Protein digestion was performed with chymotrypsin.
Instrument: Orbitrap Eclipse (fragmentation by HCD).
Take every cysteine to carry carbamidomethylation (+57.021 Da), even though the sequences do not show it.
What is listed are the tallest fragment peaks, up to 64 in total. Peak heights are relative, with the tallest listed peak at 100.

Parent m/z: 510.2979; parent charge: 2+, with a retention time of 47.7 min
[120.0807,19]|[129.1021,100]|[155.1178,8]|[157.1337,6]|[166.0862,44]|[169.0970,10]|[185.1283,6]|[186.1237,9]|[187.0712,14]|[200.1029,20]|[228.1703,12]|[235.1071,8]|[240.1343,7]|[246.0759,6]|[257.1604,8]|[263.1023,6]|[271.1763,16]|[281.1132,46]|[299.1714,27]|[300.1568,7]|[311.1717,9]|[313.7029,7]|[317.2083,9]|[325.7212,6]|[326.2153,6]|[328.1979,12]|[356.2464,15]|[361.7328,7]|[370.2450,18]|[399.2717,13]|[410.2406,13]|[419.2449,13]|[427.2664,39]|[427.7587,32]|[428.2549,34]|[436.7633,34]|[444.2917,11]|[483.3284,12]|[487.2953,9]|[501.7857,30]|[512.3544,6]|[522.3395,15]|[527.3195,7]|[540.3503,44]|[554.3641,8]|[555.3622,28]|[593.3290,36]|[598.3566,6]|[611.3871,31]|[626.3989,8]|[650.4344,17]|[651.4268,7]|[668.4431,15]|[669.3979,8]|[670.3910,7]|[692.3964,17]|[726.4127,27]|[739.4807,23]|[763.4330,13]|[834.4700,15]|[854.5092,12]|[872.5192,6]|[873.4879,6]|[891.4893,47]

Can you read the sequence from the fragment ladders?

A neutral mass of 1018.581 Da follows from the precursor at m/z 510.2979 with charge 2+.

With water plus a proton (19.018) as the starting point, the y ladder from the C-terminus reads:
y1 166.0862: +147.0684 = F
y2 281.1132: +115.0270 = D
y 593.3290: +312.2158 = tentatively R + R
y 692.3964: +99.0674 = V
y 763.4330: +71.0366 = A
y 834.4700: +71.0370 = A
y 891.4893: +57.0193 = G
MH+ minus the last y ion: 128.10 = K

Reading from the N-terminal end, the b series starts at a proton (1.007):
b2 186.1237: +185.1164 = a mass that would fit G + K
b3 257.1604: +71.0367 = A
b4 328.1979: +71.0375 = A
b5 427.2664: +99.0685 = V
b6 555.3622: +128.0958 = K
b7 668.4431: +113.0809 = L/I
b8 739.4807: +71.0376 = A
b9 854.5092: +115.0285 = D
Subtract the last b ion from the whole peptide (MH+, less water): 147.07 = F

The matched peptide reads KGAAVKLADF and has a calculated mass of 1018.581 Da. These steps cannot tell L from I.

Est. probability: 99%
Fragment ions:
  120.0807 Imm-F
  157.1337 internal LA-CO
  166.0862 y(1)
  169.0970 b(2)-NH3
  185.1283 internal LA
  186.1237 b(2)
  187.0712 internal AD
  200.1029 internal GAA
  228.1703 internal VK
  240.1343 b(3)-NH3
  257.1604 b(3)
  263.1023 y(2)-H2O
  281.1132 y(2)
  299.1714 internal GAAV
  300.1568 internal LAD
  311.1717 b(4)-NH3
  325.7212 b(7)-H2O++
  326.2153 b(7)-NH3++
  328.1979 b(4)
  361.7328 b(8)-NH3++
  370.2450 b(8)++
  399.2717 a(5)
  410.2406 b(5)-NH3
  419.2449 b(9)-NH3++
  427.2664 b(5)
  427.7587 b(9)++
  501.7857 prec-NH3++
  555.3622 b(6)
  593.3290 y(5)
  650.4344 b(7)-H2O
  668.4431 b(7)
  692.3964 y(6)
  739.4807 b(8)
  763.4330 y(7)
  834.4700 y(8)
  854.5092 b(9)
  873.4879 y(9)-H2O
  891.4893 y(9)